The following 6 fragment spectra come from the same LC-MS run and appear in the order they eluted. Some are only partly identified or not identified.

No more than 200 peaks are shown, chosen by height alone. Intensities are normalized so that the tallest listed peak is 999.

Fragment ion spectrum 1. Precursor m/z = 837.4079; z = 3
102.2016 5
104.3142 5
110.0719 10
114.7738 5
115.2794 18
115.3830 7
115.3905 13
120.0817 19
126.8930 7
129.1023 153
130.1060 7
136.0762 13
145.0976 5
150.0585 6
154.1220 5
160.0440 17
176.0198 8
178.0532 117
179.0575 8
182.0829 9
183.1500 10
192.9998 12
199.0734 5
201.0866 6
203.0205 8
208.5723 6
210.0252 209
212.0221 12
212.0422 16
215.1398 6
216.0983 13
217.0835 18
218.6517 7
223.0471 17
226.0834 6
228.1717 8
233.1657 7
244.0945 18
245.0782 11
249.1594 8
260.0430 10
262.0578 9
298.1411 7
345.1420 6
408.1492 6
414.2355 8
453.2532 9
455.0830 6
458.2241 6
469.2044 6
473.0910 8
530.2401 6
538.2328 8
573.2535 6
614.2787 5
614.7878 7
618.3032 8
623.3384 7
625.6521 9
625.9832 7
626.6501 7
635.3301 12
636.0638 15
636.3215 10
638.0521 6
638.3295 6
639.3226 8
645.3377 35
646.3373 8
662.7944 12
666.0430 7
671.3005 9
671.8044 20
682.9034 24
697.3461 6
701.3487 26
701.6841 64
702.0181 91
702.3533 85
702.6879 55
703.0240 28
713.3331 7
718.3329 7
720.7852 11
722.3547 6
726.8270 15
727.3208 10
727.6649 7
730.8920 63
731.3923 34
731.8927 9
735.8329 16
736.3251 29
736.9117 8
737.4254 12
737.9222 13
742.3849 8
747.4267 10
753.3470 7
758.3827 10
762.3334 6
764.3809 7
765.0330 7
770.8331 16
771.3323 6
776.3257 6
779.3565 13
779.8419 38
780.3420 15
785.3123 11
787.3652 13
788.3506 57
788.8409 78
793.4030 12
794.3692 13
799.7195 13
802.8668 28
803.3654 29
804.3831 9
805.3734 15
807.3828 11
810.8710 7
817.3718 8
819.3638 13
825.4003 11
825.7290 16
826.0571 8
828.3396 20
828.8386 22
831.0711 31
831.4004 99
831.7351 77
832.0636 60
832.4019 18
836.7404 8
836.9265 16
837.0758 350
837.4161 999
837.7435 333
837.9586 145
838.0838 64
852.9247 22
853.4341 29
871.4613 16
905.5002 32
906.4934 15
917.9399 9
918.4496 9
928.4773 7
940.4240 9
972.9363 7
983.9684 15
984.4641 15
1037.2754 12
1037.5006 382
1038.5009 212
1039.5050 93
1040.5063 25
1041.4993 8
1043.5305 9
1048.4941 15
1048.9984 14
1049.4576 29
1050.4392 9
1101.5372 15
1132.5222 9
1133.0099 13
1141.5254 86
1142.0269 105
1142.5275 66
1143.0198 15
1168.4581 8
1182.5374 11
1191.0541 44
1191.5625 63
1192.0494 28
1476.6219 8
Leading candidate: KVGEEFDEDNRGLDNRKC[Carbamidomethyl]KSL via the M+1 peak
Confidence: 0.90
Assigned peaks: 120.0817 (imm F); 228.1717 (b2); 414.2355 (b4); 453.2532 (y7^2); 730.8920 (y12^2); 731.3923 (y12^2 isotope); 731.8927 (y12^2 2nd isotope); 787.3652 (b7-H2O); 788.3506 (b7-NH3); 802.8668 (b14^2); 803.3654 (b14^2 isotope); 805.3734 (b7); 831.0711 (precursor-H2O^3); 831.4004 (precursor-NH3^3); 831.7351 (precursor-NH3^3 isotope); 832.0636 (precursor-NH3^3 2nd isotope); 832.4019 (precursor-NH3^3 3rd isotope); 837.0758 (precursor^3); 837.4161 (precursor^3 isotope); 837.7435 (precursor^3 2nd isotope); 838.0838 (precursor^3 3rd isotope); 852.9247 (y14^2); 853.4341 (y14^2 isotope); 905.5002 (y7); 983.9684 (y16^2); 984.4641 (y16^2 isotope); 1048.4941 (y17^2); 1048.9984 (y17^2 isotope); 1049.4576 (b9); 1132.5222 (y19-H2O^2); 1133.0099 (y19-NH3^2); 1141.5254 (y19^2); 1142.0269 (y19^2 isotope); 1142.5275 (y19^2 2nd isotope); 1143.0198 (y19^2 3rd isotope); 1182.5374 (y20-NH3^2); 1191.0541 (y20^2); 1191.5625 (y20^2 isotope)

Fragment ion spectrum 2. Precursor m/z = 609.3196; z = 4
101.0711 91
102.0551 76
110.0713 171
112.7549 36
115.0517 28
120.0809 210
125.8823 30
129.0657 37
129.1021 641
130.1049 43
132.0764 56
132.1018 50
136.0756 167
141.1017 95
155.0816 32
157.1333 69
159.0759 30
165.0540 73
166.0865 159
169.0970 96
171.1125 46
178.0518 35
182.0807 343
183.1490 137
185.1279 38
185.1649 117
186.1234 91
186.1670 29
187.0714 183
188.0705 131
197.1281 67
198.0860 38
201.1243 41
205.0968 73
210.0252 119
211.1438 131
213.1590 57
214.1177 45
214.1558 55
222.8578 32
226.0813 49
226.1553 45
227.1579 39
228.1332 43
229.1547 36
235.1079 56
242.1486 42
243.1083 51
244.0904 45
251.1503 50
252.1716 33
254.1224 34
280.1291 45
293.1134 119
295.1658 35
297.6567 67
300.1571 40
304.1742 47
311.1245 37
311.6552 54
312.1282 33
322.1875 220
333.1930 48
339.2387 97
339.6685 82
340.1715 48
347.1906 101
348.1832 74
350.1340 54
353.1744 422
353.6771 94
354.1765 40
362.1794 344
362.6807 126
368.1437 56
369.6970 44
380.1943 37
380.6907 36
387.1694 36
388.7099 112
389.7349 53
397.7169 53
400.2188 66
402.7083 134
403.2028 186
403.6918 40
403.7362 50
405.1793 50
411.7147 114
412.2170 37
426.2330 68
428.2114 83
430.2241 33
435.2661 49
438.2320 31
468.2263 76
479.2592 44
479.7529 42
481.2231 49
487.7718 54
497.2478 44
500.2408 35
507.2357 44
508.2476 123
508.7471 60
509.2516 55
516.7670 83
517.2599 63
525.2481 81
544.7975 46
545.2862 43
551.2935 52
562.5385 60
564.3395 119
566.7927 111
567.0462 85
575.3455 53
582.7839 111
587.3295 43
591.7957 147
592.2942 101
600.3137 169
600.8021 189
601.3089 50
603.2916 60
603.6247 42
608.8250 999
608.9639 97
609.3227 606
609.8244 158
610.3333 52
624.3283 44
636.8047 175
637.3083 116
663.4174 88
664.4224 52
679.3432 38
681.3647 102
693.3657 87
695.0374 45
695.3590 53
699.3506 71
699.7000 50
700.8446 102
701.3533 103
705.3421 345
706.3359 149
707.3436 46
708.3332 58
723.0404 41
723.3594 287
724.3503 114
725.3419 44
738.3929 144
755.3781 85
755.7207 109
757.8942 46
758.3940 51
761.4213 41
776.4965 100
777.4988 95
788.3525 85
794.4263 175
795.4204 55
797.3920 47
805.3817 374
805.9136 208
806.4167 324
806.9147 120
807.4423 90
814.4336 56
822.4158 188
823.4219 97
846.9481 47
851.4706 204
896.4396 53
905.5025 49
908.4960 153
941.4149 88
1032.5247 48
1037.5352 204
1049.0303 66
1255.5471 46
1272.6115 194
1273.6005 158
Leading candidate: HRSGSPTVPIKPPC[Carbamidomethyl]IPNGKENF via the M+2 peak
Confidence: 0.90
Assigned peaks: 102.0551 (imm E); 110.0713 (imm H); 120.0809 (imm F); 166.0865 (y1); 254.1224 (b5-H2O^2); 280.1291 (y2); 311.6552 (b6^2); 339.2387 (int PIK); 353.1744 (b7-H2O^2); 353.6771 (b7-H2O^2 isotope); 354.1765 (b7-H2O^2 2nd isotope); 362.1794 (b7^2); 362.6807 (b7^2 isotope); 402.7083 (b8-H2O^2); 403.2028 (y7^2); 411.7147 (b8^2); 412.2170 (b8^2 isotope); 468.2263 (int PPC[Carbamidomethyl]I); 507.2357 (b5-H2O); 525.2481 (b5); 636.8047 (y11^2); 637.3083 (y11^2 isotope); 695.3590 (a7); 700.8446 (y12^2); 705.3421 (b7-H2O); 706.3359 (b7-NH3); 707.3436 (b7-NH3 isotope); 708.3332 (y6); 723.3594 (b7); 757.8942 (b14^2); 758.3940 (b14^2 isotope); 788.3525 (y7-NH3); 794.4263 (a8); 797.3920 (y14-NH3^2); 805.3817 (y7); 805.9136 (y14^2); 806.4167 (y14^2 isotope); 806.9147 (y14^2 2nd isotope); 814.4336 (b15^2); 822.4158 (b8); 823.4219 (b8 isotope); 846.9481 (y15-NH3^2); 1272.6115 (y11)

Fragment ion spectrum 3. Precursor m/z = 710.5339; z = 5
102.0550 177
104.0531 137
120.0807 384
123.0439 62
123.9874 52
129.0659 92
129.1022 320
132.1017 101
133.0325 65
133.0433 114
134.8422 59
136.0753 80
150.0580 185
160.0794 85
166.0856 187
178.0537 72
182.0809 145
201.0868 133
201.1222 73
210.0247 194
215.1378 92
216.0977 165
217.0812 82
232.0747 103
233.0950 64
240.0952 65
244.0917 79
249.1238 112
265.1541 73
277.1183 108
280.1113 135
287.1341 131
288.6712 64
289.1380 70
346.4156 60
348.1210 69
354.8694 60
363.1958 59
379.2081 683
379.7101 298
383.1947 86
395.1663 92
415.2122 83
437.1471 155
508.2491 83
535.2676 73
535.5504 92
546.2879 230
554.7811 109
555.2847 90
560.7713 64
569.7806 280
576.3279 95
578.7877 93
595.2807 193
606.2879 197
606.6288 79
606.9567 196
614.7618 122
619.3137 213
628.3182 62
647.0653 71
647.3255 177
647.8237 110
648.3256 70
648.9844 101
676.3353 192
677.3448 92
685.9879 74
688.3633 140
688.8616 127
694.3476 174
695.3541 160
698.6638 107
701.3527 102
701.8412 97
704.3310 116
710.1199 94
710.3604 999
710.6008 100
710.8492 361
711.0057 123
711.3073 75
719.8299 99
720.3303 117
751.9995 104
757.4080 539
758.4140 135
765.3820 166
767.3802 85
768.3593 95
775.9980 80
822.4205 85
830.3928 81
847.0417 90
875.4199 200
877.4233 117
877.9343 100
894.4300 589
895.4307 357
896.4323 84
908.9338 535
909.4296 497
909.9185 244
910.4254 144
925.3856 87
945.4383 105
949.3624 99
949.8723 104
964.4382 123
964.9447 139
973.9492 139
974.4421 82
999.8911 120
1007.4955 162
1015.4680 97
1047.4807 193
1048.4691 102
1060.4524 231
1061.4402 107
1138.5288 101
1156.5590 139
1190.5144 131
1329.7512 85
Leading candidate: HEQLSVAEITNAC[Carbamidomethyl]FEPANQM[Oxidation]VKC[Carbamidomethyl]DPRHGKY via the M+3 peak
Confidence: 0.85
Assigned peaks: 102.0550 (imm E); 104.0531 (imm M); 120.0807 (imm F); 133.0433 (imm C(cam)); 136.0753 (imm Y); 182.0809 (y1); 287.1341 (int TNA); 289.1380 (b5-H2O^2); 379.2081 (y6^2); 379.7101 (y6^2 isotope); 383.1947 (b7^2); 395.1663 (b3); 437.1471 (int C[Carbamidomethyl]FE); 508.2491 (b4); 554.7811 (b10^2); 555.2847 (b10^2 isotope); 595.2807 (b5); 606.2879 (y15^3); 647.3255 (b12^2); 647.8237 (b12^2 isotope); 648.3256 (b12^2 2nd isotope); 676.3353 (b6-H2O); 677.3448 (b6-H2O isotope); 694.3476 (b6); 695.3541 (b6 isotope); 757.4080 (y6); 758.4140 (y6 isotope); 765.3820 (b7); 847.0417 (y21^3); 894.4300 (b8); 895.4307 (b8 isotope); 896.4323 (b8 2nd isotope); 908.9338 (y15^2); 909.4296 (y15^2 isotope); 964.4382 (y16-H2O^2); 964.9447 (y16-H2O^2 isotope); 1007.4955 (b9)

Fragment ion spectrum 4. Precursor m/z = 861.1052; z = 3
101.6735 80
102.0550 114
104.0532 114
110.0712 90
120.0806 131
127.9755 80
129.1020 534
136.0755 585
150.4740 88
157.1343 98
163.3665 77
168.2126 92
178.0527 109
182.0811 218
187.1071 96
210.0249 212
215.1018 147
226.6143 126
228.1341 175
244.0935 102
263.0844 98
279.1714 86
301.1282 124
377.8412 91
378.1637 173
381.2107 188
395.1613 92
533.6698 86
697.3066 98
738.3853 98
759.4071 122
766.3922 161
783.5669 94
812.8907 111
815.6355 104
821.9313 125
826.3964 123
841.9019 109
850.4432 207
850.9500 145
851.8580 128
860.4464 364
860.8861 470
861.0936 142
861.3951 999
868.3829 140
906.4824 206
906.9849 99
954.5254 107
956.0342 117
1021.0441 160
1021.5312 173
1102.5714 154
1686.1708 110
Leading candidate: VDYYEVLGVQ[Deamidated]RHASPEDIKKAY
Confidence: 0.80
Assigned peaks: 102.0550 (imm E); 110.0712 (imm H); 136.0755 (imm Y); 182.0811 (y1); 187.1071 (a2); 215.1018 (b2); 378.1637 (b3); 381.2107 (y3); 766.3922 (b13^2); 821.9313 (y14^2); 850.4432 (y15^2); 850.9500 (y15^2 isotope); 1021.0441 (y18^2); 1102.5714 (y19^2)

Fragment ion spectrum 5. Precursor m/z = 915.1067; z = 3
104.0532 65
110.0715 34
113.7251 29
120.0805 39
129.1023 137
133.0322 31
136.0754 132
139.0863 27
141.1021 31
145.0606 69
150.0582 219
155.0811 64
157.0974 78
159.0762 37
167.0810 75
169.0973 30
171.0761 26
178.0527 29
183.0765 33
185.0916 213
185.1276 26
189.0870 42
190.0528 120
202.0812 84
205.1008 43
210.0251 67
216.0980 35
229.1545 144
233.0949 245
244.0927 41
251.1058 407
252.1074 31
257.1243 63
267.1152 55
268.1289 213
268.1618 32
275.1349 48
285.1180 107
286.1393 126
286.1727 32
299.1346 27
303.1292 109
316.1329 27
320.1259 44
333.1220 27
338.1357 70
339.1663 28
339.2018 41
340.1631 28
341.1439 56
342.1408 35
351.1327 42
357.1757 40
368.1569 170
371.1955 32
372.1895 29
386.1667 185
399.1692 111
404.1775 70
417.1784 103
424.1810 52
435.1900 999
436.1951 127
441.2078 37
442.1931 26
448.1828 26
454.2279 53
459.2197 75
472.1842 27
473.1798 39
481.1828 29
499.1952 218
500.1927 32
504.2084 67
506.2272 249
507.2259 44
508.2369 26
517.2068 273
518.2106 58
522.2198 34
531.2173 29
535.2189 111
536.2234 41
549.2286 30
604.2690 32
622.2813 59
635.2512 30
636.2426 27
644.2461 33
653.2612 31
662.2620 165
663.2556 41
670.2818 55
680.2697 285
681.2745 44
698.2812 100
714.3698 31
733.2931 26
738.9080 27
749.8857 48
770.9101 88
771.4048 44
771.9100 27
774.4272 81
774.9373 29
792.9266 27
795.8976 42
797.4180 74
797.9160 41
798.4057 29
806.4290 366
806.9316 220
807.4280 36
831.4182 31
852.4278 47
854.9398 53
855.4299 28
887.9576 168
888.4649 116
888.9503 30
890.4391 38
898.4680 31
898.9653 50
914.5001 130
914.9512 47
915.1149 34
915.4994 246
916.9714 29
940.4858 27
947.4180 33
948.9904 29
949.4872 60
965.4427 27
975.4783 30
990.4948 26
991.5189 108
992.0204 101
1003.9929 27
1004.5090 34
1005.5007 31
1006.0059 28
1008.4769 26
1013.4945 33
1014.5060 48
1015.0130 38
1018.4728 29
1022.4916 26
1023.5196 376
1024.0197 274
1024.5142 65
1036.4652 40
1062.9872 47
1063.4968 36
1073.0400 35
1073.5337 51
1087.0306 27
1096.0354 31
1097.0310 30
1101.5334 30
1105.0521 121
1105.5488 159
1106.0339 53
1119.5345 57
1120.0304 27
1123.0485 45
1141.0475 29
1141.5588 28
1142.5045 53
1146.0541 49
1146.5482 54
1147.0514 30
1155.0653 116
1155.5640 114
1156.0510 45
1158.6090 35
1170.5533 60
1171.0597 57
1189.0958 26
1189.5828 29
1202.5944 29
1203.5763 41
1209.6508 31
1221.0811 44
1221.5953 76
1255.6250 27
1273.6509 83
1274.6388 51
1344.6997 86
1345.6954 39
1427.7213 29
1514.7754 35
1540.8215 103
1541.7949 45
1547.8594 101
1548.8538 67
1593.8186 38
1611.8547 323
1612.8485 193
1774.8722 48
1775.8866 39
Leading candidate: SGGTTMYPGIADRM[Oxidation]QKEITALAPSTM
Confidence: 0.98
Assigned peaks: 104.0532 (imm M); 136.0754 (imm Y); 141.1021 (int AP-CO); 145.0606 (b2); 150.0582 (y1); 155.0811 (int PG); 157.0974 (int PS-CO); 159.0762 (int GT); 167.0810 (int PS-H2O); 169.0973 (int AP); 171.0761 (int ST-H2O); 185.0916 (int PS); 185.1276 (int IA); 189.0870 (int ST); 202.0812 (b3); 216.0980 (int GGT); 233.0949 (y2-H2O); 251.1058 (y2); 252.1074 (y2 isotope); 268.1289 (int PST-H2O); 275.1349 (a4); 285.1180 (b4-H2O); 286.1393 (int PST); 303.1292 (b4); 320.1259 (y3-H2O); 338.1357 (y3); 339.2018 (int PGIA); 357.1757 (int GIAD); 386.1667 (b5-H2O); 404.1775 (b5); 417.1784 (y4-H2O); 435.1900 (y4); 436.1951 (y4 isotope); 454.2279 (int PGIAD); 506.2272 (y5); 507.2259 (a6); 517.2068 (b6-H2O); 518.2106 (b6-H2O isotope); 535.2189 (b6); 536.2234 (b6 isotope); 670.2818 (a7); 680.2697 (b7-H2O); 681.2745 (b7-H2O isotope); 698.2812 (b7); 947.4180 (b10-H2O); 965.4427 (b10); 991.5189 (y19-CH4SO^2); 992.0204 (y19-CH4SO^2 isotope); 1008.4769 (a11); 1014.5060 (y19-H2O^2); 1015.0130 (y19-H2O^2 isotope); 1018.4728 (b11-H2O); 1023.5196 (y19^2); 1024.0197 (y19^2 isotope); 1024.5142 (y19^2 2nd isotope); 1036.4652 (b11); 1096.0354 (y20-H2O^2); 1105.0521 (y20^2); 1105.5488 (y20^2 isotope); 1119.5345 (b21^2); 1120.0304 (b21^2 isotope); 1146.0541 (b22-H2O^2); 1146.5482 (b22-H2O^2 isotope); 1147.0514 (b22-H2O^2 2nd isotope); 1155.0653 (b22^2); 1155.5640 (b22^2 isotope)

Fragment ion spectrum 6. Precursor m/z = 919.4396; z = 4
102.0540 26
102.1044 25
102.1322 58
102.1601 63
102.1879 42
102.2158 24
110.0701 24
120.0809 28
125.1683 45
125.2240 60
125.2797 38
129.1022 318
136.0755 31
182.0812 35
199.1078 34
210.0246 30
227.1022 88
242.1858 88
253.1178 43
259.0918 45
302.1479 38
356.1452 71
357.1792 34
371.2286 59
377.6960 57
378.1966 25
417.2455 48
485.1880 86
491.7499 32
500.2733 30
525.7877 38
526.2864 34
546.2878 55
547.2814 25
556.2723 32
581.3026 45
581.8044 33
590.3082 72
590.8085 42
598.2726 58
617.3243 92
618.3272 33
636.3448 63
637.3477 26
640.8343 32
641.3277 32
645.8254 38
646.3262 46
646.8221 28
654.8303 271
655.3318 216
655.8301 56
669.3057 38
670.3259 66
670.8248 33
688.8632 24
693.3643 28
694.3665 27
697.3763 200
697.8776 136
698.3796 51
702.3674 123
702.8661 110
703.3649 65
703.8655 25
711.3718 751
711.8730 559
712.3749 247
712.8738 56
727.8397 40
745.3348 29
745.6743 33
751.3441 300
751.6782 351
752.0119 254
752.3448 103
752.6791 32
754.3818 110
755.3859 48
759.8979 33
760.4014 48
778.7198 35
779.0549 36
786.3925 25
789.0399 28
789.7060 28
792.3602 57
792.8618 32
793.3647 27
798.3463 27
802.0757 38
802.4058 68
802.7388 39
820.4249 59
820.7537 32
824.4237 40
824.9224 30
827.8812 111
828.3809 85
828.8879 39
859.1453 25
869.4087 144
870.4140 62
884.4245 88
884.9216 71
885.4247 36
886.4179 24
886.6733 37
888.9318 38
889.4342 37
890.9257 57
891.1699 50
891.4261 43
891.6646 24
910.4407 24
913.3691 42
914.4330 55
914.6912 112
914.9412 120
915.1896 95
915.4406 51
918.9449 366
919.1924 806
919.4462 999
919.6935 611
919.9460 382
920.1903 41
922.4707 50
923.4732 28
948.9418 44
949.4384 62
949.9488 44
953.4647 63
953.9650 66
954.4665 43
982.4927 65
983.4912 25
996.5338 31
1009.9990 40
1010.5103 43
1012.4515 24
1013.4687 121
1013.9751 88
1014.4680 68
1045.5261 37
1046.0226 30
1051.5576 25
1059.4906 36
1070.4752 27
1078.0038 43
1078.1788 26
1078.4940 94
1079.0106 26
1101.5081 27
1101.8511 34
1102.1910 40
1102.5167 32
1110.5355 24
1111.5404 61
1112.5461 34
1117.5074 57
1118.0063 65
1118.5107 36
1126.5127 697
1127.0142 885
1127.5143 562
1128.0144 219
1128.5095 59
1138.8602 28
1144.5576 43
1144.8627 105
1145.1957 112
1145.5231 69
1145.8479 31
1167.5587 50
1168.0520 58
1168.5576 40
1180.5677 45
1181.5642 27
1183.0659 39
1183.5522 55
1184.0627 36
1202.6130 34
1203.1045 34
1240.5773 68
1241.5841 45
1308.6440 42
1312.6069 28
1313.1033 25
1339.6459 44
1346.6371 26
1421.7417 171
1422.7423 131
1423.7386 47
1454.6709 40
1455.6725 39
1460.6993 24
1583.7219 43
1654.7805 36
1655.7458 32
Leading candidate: LKEAGHGTQKEEIPEEELAEDVEEIDHAEREL via the M+2 peak
Confidence: 0.90
Assigned peaks: 102.0540 (imm E); 110.0701 (imm H); 199.1078 (int PE-CO); 227.1022 (int PE); 242.1858 (b2); 259.0918 (int EE); 356.1452 (int PEE); 371.2286 (b3); 377.6960 (y6^2); 378.1966 (y6^2 isotope); 417.2455 (y3); 485.1880 (int PEEE); 491.7499 (y8^2); 500.2733 (int KEEI); 525.7877 (b10^2); 526.2864 (b10^2 isotope); 546.2878 (y4); 556.2723 (y9^2); 581.3026 (b11-H2O^2); 581.8044 (b11-H2O^2 isotope); 590.3082 (b11^2); 590.8085 (b11^2 isotope); 598.2726 (int PEEEL); 617.3243 (y5); 618.3272 (y5 isotope); 636.3448 (b6); 637.3477 (b6 isotope); 645.8254 (b12-H2O^2); 646.3262 (b12-H2O^2 isotope); 646.8221 (b12-H2O^2 2nd isotope); 654.8303 (b12^2); 655.3318 (b12^2 isotope); 655.8301 (b12^2 2nd isotope); 669.3057 (int PEEELA); 670.3259 (y11^2); 670.8248 (y11^2 isotope); 693.3643 (b7); 694.3665 (b7 isotope); 702.3674 (b13-H2O^2); 702.8661 (b13-H2O^2 isotope); 703.3649 (b13-H2O^2 2nd isotope); 703.8655 (b13-H2O^2 3rd isotope); 711.3718 (b13^2); 711.8730 (b13^2 isotope); 712.3749 (b13^2 2nd isotope); 712.8738 (b13^2 3rd isotope); 727.8397 (y12^2); 751.3441 (y19^3); 751.6782 (y19^3 isotope); 752.0119 (y19^3 2nd isotope); 752.3448 (y19^3 3rd isotope); 754.3818 (y6); 755.3859 (y6 isotope); 759.8979 (b14^2); 760.4014 (b14^2 isotope); 789.0399 (y20^3); 792.3602 (y13^2); 792.8618 (y13^2 isotope); 793.3647 (y13^2 2nd isotope); 824.4237 (b15^2); 824.9224 (b15^2 isotope); 827.8812 (y14^2); 828.3809 (y14^2 isotope); 828.8879 (y14^2 2nd isotope); 869.4087 (y7); 870.4140 (y7 isotope); 884.4245 (y15^2); 884.9216 (y15^2 isotope); 885.4247 (y15^2 2nd isotope); 888.9318 (b16^2); 889.4342 (b16^2 isotope); 914.4330 (precursor-H2O^4); 914.6912 (precursor-NH3^4); 914.9412 (precursor-NH3^4 isotope); 915.1896 (precursor-NH3^4 2nd isotope); 915.4406 (precursor-NH3^4 3rd isotope); 918.9449 (precursor^4); 919.1924 (precursor^4 isotope); 919.4462 (precursor^4 2nd isotope); 919.6935 (precursor^4 3rd isotope); 922.4707 (b9); 923.4732 (b9 isotope); 948.9418 (y16^2); 949.4384 (y16^2 isotope); 953.4647 (b17^2); 953.9650 (b17^2 isotope); 954.4665 (b17^2 2nd isotope); 982.4927 (y8); 983.4912 (y8 isotope); 1009.9990 (b18^2); 1013.4687 (y17^2); 1013.9751 (y17^2 isotope); 1014.4680 (y17^2 2nd isotope); 1045.5261 (b19^2); 1046.0226 (b19^2 isotope); 1101.5081 (y29^3); 1101.8511 (y29^3 isotope); 1102.1910 (y29^3 2nd isotope); 1102.5167 (y29^3 3rd isotope); 1111.5404 (y9); 1112.5461 (y9 isotope); 1117.5074 (y19-H2O^2); 1118.0063 (y19-H2O^2 isotope); 1118.5107 (y19-H2O^2 2nd isotope); 1126.5127 (y19^2); 1127.0142 (y19^2 isotope); 1127.5143 (y19^2 2nd isotope); 1128.0144 (y19^2 3rd isotope); 1167.5587 (b21^2); 1168.0520 (b21^2 isotope); 1168.5576 (b21^2 2nd isotope); 1183.0659 (y20^2); 1240.5773 (y10); 1241.5841 (y10 isotope); 1308.6440 (b12); 1339.6459 (y11); 1421.7417 (b13); 1422.7423 (b13 isotope); 1423.7386 (b13 2nd isotope); 1454.6709 (y12); 1455.6725 (y12 isotope); 1583.7219 (y13)

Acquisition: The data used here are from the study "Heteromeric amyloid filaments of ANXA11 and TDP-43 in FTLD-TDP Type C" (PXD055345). Source species: Homo sapiens. The sample: material: prefrontal cortex, sarkosyl-insoluble filament extract; clinical group: FTLD-TDP type C; extract: sarkosyl-insoluble, chymotrypsin digest; fraction: 1. The proteins were cleaved with chymotrypsin. The mass spectrometer used was Q Exactive Plus, with HCD as the fragmentation method.